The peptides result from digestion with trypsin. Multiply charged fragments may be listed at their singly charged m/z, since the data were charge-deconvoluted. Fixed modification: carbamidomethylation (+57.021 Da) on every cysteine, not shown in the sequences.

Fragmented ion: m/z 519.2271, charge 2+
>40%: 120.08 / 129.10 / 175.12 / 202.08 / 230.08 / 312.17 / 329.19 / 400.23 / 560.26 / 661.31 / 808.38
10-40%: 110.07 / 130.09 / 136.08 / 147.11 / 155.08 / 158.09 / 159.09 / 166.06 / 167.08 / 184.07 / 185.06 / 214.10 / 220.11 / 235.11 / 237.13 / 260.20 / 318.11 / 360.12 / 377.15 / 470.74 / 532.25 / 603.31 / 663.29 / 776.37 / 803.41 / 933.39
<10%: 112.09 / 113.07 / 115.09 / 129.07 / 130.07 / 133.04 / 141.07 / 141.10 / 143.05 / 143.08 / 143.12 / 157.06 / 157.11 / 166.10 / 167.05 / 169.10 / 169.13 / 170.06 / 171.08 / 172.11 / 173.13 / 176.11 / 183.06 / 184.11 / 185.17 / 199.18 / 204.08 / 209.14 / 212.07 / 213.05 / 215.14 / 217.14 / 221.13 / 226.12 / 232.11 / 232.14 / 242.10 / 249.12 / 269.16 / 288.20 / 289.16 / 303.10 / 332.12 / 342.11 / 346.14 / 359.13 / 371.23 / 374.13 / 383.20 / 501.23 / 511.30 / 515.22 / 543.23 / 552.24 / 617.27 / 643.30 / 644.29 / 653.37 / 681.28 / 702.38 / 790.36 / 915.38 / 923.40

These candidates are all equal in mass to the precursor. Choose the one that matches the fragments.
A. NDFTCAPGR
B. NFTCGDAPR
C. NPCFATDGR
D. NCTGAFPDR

Answer: A, NDFTCAPGR.

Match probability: 99%
Ions assigned:
- 175.12: y1
- 232.14: y2
- 329.19: y3
- 400.23: y4
- 560.26: y5
- 661.31: y6
- 808.38: y7
- 923.40: y8
- 230.08: b2
- 377.15: b3
- 157.11: y1-H2O
- 158.09: y1-NH3
- 312.17: y3-NH3
- 383.20: y4-NH3
- 543.23: y5-NH3
- 643.30: y6-H2O
- 644.29: y6-NH3
- 790.36: y7-H2O
- 212.07: b2-H2O
- 213.05: b2-NH3
- 359.13: b3-H2O
- 360.12: b3-NH3
- 202.08: a2
- 141.10: int(AP-CO)
- 155.08: int(PG)
- 169.10: int(AP)
- 221.13: int(FT-CO)
- 226.12: int(APG)
- 249.12: int(FT)
- 112.09: Imm-R-NH3
- 120.08: Imm-F
- 133.04: Imm-C(cam)